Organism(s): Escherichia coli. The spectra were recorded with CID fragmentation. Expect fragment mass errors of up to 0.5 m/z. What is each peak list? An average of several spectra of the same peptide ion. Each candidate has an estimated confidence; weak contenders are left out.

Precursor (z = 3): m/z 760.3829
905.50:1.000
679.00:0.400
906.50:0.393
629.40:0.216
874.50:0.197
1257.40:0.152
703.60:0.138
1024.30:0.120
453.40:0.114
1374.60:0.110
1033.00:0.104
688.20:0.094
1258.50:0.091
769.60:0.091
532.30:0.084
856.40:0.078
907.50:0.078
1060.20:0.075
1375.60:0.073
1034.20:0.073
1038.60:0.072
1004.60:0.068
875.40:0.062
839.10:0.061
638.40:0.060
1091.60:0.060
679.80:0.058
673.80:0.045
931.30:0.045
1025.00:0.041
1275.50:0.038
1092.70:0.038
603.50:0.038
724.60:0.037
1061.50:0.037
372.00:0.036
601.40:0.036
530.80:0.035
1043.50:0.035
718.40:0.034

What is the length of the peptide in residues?
It has 20 residues.

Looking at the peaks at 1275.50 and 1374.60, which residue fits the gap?
The distance between the peaks is 99.10, which fits the residue mass of valine (V), 99.07.

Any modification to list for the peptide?
The answer is no.

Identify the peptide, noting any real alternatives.
1) TLSDWDGVWQSVYPLLQSGK [99%]

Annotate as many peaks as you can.
532.30 [y_5]; 905.50 [y_8]; 453.40 [y_8^2+]; 1004.60 [y_9]; 1091.60 [y_10]; 703.60 [y_12^2+]; 839.10 [y_15^2+]; 1033.00 [y_18^2+]; 718.40 [b_6]; 1275.50 [b_11]; 638.40 [b_11^2+]; 1374.60 [b_12]; 688.20 [b_12^2+]; 769.60 [b_13^2+]; 1038.60 [b_18^2+]; 601.40 [y_11-H2O^2+]; 856.40 [b_8-H2O]; 629.40 [b_11-H2O^2+]; 679.00 [b_12-H2O^2+]; 874.50 [b_15^2+ or b_8]; 1024.30 [y_18-H2O^2+ or y_18-NH3^2+]; 906.50 [y_8 iso1]; 1092.70 [y_10 iso1]; 1375.60 [b_12 iso1]

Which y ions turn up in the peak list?
y5, y8, y9, y10, y12, y15 and y18.